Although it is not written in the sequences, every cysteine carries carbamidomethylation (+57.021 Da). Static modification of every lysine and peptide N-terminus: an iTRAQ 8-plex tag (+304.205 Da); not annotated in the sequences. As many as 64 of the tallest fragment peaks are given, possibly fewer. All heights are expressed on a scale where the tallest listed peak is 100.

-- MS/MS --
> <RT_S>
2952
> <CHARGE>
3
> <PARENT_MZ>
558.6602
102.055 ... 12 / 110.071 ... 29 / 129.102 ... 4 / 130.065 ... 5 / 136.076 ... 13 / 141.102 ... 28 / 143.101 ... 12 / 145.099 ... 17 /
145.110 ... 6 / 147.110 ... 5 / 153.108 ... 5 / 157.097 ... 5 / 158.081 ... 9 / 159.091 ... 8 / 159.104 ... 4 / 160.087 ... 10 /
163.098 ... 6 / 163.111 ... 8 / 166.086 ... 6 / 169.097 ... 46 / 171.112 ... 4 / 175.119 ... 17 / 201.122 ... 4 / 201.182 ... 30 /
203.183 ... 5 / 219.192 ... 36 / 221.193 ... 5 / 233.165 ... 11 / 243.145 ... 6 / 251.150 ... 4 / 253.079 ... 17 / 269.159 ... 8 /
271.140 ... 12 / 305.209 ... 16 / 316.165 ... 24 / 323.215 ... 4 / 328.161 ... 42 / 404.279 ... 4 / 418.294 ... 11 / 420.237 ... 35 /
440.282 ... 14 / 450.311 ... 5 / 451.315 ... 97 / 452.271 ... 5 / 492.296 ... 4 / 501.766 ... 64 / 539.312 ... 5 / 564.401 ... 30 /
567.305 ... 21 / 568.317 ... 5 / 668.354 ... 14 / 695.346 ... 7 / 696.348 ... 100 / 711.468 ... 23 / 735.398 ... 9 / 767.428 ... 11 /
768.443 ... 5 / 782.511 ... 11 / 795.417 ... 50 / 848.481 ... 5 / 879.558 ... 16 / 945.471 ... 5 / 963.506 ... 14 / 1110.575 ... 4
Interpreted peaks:
y1 +K: 451.315
y2 +I: 564.401
y3 +F: 711.468
y4 +A: 782.511
y5 +P: 879.558
y5(2+): 440.282
b1 +D: 420.237
b2 +F: 567.305
b3 +E: 696.348
b4 +V: 795.417
b6 +PA: 963.506
b7 +F: 1110.575
a2: 539.312
a3: 668.354
int(PA-CO): 141.102
int(PA): 169.097
int(PAF): 316.165
immonium E: 102.055
whole tag: 305.209
Peptide: DFEVPAFIK
Est. probability: 99%
Formula: C66[13C]14H124N16[15N]2O20 | Precursor mass error: -3.7 ppm | Cleavages seen: 8 of 8 | Protein match: GPI inositol-deacylase (C7M84_022710, A0A3R7PVS9) | Residues: 458-466 | Protein's organism: Penaeus vannamei | Observed mass: 1672.959 Da | Order not shown by the fragments: none

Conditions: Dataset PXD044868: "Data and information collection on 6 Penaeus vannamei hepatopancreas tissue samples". The sample is from Penaeus vannamei. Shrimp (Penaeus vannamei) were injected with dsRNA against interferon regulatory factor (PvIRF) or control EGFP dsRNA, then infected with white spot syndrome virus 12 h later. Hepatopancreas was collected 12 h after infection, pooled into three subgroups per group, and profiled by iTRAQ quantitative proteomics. Experimental condition: material: hepatopancreas; treatment: white spot syndrome virus infection; time: 12 h post infection. Proteolytic enzyme: trypsin. The mass spectrometer was Q Exactive HF.